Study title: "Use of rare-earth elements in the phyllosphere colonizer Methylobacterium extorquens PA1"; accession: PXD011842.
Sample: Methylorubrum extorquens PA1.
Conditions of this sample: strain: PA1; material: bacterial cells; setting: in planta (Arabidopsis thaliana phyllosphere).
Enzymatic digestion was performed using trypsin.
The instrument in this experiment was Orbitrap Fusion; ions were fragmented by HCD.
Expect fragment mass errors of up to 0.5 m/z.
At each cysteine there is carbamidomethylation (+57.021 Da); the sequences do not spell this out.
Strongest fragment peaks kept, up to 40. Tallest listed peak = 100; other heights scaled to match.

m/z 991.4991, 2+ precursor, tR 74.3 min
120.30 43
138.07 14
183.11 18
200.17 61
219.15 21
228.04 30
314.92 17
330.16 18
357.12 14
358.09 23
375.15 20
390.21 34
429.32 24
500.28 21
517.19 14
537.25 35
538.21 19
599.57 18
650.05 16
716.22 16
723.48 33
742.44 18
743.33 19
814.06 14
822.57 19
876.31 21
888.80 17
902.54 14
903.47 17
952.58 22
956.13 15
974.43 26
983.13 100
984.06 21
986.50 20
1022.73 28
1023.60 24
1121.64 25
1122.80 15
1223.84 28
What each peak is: 390.21 y4, 537.25 y5 +F, 723.48 y7 +SV, 822.57 y8 +V, 1022.73 y10 +AE, 1121.64 y11 +V, 228.04 b2 +QV, 375.15 b3 +F, 517.19 b5 +AA, 357.12 b3-H2O, 358.09 b3-NH3, 429.32 b4-NH3, 500.28 b5-NH3, 742.44 b7-H2O, 743.33 b7-NH3, 200.17 a2, 120.30 imm. F, 1122.80 y11 M+1
ID: QVFAANETVAEVSVFGGEK (99%)
Chemical formula: C88H136N22O30 | Calculated mass: 1980.9793 Da | Error: +2.2 ppm | Cleavages seen: 9 of 18 | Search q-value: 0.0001 | Order not shown by the fragments: Q1-V2, N6-T8, A10-E11, S13-V14, G16-K19